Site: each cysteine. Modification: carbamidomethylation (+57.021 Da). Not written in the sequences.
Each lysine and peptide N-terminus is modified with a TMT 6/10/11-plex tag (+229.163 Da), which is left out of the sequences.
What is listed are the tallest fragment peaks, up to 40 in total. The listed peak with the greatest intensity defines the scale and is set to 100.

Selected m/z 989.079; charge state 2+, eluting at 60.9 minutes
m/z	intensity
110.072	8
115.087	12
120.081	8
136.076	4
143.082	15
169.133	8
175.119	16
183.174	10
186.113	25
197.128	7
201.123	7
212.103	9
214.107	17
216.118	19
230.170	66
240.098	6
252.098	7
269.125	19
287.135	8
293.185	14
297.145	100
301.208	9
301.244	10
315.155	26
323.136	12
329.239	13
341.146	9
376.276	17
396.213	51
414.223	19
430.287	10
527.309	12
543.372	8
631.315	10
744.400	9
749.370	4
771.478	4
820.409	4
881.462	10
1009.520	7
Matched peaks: 175.119 y(1), 329.239 b(1), 430.287 b(2), 543.372 b(3), 771.478 b(5), 301.244 a(1), 136.076 imm. Y, 230.170 intact tag
Candidate: VTLIDTELLAEYVIR
P(correct): 0.90
Mods: only the fixed ones
Elemental formula: C88[13C]4H154N19[15N]O27
Share of listed intensity explained: 21%
Bonds covered: 5 of 14
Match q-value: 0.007
Protein match: Receptor-type tyrosine-protein phosphatase mu (Ptprm, P28828)
Taxon: Mus musculus

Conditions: Taxonomy: Mus musculus. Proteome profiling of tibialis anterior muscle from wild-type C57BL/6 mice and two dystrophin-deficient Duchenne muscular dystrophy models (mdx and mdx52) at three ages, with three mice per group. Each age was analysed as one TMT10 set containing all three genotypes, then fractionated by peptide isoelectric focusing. Recorded for this sample: strain: C57BL/6 background; material: tibialis anterior muscle; health: mixed: healthy and Duchenne muscular dystrophy models; multiplexed genotypes: wild type, mdx, mdx52 (3 mice each); fraction: IEF fraction 27. Proteolysis was carried out with trypsin. The instrument was Q Exactive, and the fragmentation method was HCD.